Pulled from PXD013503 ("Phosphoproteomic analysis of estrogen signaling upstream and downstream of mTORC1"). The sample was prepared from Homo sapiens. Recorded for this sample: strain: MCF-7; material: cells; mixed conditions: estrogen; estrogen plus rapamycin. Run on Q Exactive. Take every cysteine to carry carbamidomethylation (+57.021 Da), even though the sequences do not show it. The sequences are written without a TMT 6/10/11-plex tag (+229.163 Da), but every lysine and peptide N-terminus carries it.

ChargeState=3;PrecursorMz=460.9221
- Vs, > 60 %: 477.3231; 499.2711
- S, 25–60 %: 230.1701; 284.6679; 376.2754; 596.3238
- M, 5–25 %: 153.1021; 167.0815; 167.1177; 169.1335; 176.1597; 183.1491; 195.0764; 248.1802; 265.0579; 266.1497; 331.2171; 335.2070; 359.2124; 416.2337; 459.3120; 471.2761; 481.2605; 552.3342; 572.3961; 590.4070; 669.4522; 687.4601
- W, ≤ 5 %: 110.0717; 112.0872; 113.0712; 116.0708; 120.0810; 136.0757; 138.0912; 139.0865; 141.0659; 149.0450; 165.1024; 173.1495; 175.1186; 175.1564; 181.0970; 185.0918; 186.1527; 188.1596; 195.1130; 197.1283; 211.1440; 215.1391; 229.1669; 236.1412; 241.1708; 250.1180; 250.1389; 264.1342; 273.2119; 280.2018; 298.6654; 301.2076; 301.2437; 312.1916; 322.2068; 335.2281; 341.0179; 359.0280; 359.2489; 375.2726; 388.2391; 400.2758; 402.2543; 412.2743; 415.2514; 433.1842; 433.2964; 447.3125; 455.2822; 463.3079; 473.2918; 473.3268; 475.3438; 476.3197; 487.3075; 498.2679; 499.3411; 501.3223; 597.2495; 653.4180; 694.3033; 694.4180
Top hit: EGT(ph)PPLTK
ID confidence: 99%
Calculated monoisotopic mass: 1379.7467 Da | Explained intensity: 63% | Cleavages seen: 7 of 7 | Protein: Histone-lysine N-methyltransferase 2A (KMT2A, Q03164) | Protein positions: 335-342 | Taxon: Homo sapiens | Neutral mass: 1379.744 Da | Order taken from the database: none
Annotation: 376.2754 [y1]; 477.3231 [y2]; 590.4070 [y3]; 687.4601 [y4]; 359.2124 [b1]; 416.2337 [b2]; 597.2495 [b3]; 694.3033 [b4]; 359.2489 [y1-NH3]; 459.3120 [y2-H2O]; 572.3961 [y3-H2O]; 669.4522 [y4-H2O]; 335.2281 [y4-H2O^2+]; 499.2711 [b3-H3PO4]; 596.3238 [b4-H3PO4]; 331.2171 [a1]; 388.2391 [a2]; 167.1177 [int PP-CO]; 183.1491 [int PL-CO]; 195.1130 [int PP]; 197.1283 [int LT-H2O]; 211.1440 [int PL]; 215.1391 [int LT]; 312.1916 [int PLT]; 230.1701 [tag ion]